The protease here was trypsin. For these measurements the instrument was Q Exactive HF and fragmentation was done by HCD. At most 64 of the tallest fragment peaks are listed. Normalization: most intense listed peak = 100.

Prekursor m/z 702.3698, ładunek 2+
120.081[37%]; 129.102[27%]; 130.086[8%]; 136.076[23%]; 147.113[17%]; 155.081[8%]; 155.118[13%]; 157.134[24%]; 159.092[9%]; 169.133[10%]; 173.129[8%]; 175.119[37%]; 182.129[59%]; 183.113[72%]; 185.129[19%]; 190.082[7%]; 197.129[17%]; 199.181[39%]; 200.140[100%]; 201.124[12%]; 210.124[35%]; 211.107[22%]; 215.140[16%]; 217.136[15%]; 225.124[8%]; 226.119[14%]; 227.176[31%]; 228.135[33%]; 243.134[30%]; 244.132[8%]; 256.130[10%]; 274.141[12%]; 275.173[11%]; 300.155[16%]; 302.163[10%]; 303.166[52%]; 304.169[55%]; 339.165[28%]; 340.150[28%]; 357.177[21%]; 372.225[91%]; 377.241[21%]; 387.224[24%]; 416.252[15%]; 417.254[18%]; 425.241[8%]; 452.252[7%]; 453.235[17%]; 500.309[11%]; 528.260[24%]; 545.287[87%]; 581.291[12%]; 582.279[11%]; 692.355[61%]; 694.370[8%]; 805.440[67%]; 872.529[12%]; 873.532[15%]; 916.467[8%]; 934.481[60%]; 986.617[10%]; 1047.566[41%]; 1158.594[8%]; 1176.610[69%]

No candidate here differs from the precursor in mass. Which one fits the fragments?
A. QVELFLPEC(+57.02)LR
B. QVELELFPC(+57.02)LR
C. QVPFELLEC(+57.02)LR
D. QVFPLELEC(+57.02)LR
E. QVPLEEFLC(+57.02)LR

The answer is B. Matched b and y ions per candidate: 6 for A, 9 for B, 3 for C, 3 for D and 3 for E.

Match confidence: 0.99
Interpreted peaks: a2 (200.14); y4 (545.29); y9 (1176.61); y6 (805.44); y5 (692.36); y7 (934.48); y8 (1047.57); y1 (175.12); F immonium (120.08); b2-H2O (210.12); b2 (228.14); internal EL (243.13); b3-NH3 (340.15); b3-H2O (339.17); y4-NH3 (528.26); b2-NH3 (211.11); b3 (357.18); b4-NH3 (453.24); internal EL-CO (215.14); b5-H2O (581.29); b5-NH3 (582.28); y9-H2O (1158.59); internal EL-H2O (225.12); y7-H2O (916.47); b4-H2O (452.25)